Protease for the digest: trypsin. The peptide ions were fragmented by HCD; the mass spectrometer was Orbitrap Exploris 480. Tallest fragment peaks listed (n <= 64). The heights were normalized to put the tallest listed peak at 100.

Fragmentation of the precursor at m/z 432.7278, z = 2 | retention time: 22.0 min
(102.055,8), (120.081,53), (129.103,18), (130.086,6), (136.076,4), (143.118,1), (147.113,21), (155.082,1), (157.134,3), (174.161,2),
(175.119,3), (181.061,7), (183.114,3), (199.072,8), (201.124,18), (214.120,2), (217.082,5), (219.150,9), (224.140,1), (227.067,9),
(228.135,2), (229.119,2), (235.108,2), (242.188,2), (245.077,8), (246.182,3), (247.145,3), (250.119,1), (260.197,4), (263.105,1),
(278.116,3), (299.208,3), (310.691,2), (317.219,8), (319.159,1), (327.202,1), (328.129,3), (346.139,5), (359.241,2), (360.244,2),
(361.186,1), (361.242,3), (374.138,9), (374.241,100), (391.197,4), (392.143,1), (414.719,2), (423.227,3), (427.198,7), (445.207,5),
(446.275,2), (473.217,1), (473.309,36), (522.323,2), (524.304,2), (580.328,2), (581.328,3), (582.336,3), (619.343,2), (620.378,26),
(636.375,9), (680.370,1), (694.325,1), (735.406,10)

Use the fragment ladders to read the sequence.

For the precursor at m/z 432.7278 in charge state 2+, the neutral mass is 863.441 Da.

y ions read from the C-terminal end; the starting point is water plus a proton (19.018):
y1 147.113: +128.095 = K
y2 260.197: +113.084 = L/I
y3 317.219: +57.022 = G
y4 374.241: +57.022 = G
y5 473.309: +99.068 = V
y6 620.378: +147.069 = F
y7 735.406: +115.028 = D
Going from the last y ion to the whole peptide (MH+): 129.04 = E

b series | from N-terminus | start H+ (1.007):
b2 245.077: +244.070 = a mass that would fit D + E, or M(+15.99) + P
b3 392.143: +147.066 = F

The matching peptide is EDFVGGLK; 863.439 Da is its calculated mass. Caveat: nothing in these steps tells L from I.

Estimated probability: 99%
Peak annotations:
102.055 a1
120.081 F immonium
129.103 y1-H2O
130.086 y1-NH3
147.113 y1
214.120 internal VGG
217.082 a2
219.150 internal FV-CO
227.067 b2-H2O
228.135 internal GGL
235.108 internal DF-CO
242.188 y2-H2O
245.077 b2
247.145 internal FV
260.197 y2
263.105 internal DF
299.208 y3-H2O
310.691 y6^2+
317.219 y3
327.202 internal VGGL
361.186 internal FVGG
374.138 b3-H2O
374.241 y4
392.143 b3
473.309 y5
620.378 y6
735.406 y7